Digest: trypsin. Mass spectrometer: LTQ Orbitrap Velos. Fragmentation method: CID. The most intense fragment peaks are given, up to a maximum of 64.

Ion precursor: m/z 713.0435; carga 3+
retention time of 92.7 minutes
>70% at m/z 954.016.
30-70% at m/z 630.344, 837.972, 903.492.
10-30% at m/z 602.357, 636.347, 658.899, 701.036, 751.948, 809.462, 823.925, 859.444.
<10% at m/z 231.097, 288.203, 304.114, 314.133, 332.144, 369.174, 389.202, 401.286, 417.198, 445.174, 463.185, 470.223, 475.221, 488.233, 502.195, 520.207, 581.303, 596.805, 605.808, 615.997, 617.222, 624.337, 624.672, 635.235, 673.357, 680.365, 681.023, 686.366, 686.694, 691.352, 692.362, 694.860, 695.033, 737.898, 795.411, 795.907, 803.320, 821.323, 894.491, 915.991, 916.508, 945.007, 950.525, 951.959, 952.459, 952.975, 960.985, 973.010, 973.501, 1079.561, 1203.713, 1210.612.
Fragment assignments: 581.30 [y4] | 680.37 [y5 +V] | 1203.71 [y10] | 602.36 [y10++] | 658.90 [y11++ +I] | 751.95 [y13++ +SV] | 809.46 [y14++ +D] | 837.97 [y15++ +G] | 903.49 [y16++ +M] | 954.02 [y17++ +T] | 636.35 [y17+++] | 231.10 [b2 +TQ(deam)] | 332.14 [b3 +T] | 463.19 [b4 +M] | 520.21 [b5 +G] | 635.24 [b6 +D] | 945.01 [y17-H2O++] | 314.13 [b3-H2O] | 445.17 [b4-H2O] | 502.20 [b5-H2O] | 617.22 [b6-H2O] | 803.32 [b8-H2O] | 973.50 [b18-NH3++]
Interpretation: TQ(deam)TMGDSVIPVLITVYKDR 0.98
Modified residues: deamidation on Q2
Calculated monoisotopic mass: 2136.1137 Da
Mass error: -2.3 ppm
Bond coverage: 9 of 18
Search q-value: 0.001
Neutral mass: 2136.109 Da
Order taken from the database: T1-Q2, S7-V8, P10-T14, Y16-R19